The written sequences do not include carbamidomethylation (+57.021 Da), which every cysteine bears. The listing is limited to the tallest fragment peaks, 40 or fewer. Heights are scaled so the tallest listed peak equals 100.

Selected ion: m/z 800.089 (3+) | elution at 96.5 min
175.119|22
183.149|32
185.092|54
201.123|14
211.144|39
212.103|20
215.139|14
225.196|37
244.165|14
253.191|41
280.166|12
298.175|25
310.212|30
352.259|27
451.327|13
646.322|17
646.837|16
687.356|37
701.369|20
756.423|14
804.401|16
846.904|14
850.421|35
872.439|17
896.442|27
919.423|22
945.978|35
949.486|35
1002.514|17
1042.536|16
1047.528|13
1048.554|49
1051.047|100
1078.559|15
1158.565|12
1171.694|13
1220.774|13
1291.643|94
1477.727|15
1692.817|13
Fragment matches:
ion	m/z
y(1)	175.119
y(7)	804.401
y(8)	919.423
y(9)	1047.528
y(11)	1291.643
y(11)^2+	646.322
y(12)	1477.727
y(14)	1692.817
y(14)^2+	846.904
y(15)^2+	896.442
y(16)^2+	945.978
y(17)^2+	1002.514
y(18)^2+	1051.047
b(2)	185.092
b(3)	298.175
y(18)-NH3^2+	1042.536
b(3)-H2O	280.166
int PL-CO	183.149
int PL	211.144
int PLV	310.212
Possible peptides:
#1 SPLPLVVNTWPFKN[Deamidated]ATEAAWR (0.99)
Monoisotopic mass: 2397.2481 Da
Matched intensity: 57%
Taxon: Homo sapiens

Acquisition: Organism: Homo sapiens. Sample details: material: lung tissue; clinical group: lung adenocarcinoma tumor; method: nanoLC-MS/MS, Q Exactive Plus, data-dependent, label-free. These are HCD spectra.